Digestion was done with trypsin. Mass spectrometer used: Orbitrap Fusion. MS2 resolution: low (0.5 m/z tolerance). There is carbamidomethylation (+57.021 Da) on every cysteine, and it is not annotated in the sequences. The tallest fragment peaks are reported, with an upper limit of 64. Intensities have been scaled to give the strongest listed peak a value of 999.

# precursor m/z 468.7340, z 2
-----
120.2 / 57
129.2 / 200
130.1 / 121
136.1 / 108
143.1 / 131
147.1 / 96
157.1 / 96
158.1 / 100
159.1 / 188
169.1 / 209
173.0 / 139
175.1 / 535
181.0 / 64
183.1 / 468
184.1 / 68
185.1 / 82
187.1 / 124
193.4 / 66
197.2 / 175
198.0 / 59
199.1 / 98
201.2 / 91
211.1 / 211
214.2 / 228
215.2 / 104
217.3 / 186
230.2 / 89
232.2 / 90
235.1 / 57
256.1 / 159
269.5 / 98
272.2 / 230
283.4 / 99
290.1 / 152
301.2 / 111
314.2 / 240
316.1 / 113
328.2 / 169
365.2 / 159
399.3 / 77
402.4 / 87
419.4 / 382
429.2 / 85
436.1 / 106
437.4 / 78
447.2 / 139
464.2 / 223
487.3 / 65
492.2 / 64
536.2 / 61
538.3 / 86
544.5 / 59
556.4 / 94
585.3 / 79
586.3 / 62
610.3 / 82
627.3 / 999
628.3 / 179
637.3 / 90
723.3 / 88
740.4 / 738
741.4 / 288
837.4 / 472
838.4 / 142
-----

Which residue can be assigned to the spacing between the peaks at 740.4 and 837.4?
A residue mass of 97.1, that of proline (P), matches the observed gap of 97.0.

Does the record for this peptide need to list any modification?
Modifications to report: none.

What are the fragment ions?
175.1 -> y1 +R; 464.2 -> y3 +CE; 627.3 -> y4 +Y; 314.2 -> y4^2; 740.4 -> y5 +L; 837.4 -> y6 +P; 419.4 -> y6^2; 197.2 -> b2 +VP; 157.1 -> y1-H2O; 158.1 -> y1-NH3; 447.2 -> y3-NH3; 610.3 -> y4-NH3; 169.1 -> a2; 136.1 -> Y immonium; 628.3 -> y4+i; 741.4 -> y5+i; 838.4 -> y6+i

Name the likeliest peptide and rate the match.
VPLYCER, 0.99